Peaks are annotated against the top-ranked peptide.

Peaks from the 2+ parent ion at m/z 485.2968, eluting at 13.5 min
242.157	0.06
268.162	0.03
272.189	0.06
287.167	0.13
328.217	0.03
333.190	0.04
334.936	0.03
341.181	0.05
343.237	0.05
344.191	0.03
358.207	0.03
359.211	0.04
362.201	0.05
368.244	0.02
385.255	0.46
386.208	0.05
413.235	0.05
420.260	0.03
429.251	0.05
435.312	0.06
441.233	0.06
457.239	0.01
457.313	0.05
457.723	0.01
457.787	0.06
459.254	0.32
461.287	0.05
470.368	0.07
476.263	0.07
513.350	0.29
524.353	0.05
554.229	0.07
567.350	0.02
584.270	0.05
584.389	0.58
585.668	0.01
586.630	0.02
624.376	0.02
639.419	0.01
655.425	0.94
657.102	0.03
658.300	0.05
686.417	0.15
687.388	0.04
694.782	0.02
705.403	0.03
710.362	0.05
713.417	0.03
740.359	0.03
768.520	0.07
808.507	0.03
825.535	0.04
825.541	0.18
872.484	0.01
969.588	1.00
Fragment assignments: 328.217: y6++, 333.190: b8-NH3++, 358.207: a5, 385.255: y3, 386.208: b5, 457.239: b6, 513.350: y4, 584.389: y5, 655.425: y6, 768.520: y7, 808.507: y8-NH3, 825.535: y8, 969.588: precursor
Sequence: GSGLAAKPLR - firm, 99%
PTMs: none
Chemical formula: C42H76N14O12
Theoretical neutral mass: 968.5767 Da
Mass error: +2.4 ppm
Matched intensity: 61%
Bonds covered: 6 of 9
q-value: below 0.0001
Protein's organism: Brucella abortus
Precursor neutral mass: 968.579 Da

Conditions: Sample origin: Brucella abortus. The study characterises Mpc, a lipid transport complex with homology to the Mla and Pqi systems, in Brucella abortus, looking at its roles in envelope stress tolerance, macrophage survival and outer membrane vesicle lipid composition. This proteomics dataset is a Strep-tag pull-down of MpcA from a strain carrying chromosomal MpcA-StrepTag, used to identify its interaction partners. Sample conditions: material: cell lysate; extract: Strep-tag affinity pull-down of MpcA (MagStrep XT beads). Enzymatic digestion was performed using trypsin. Instrument = timsTOF Pro.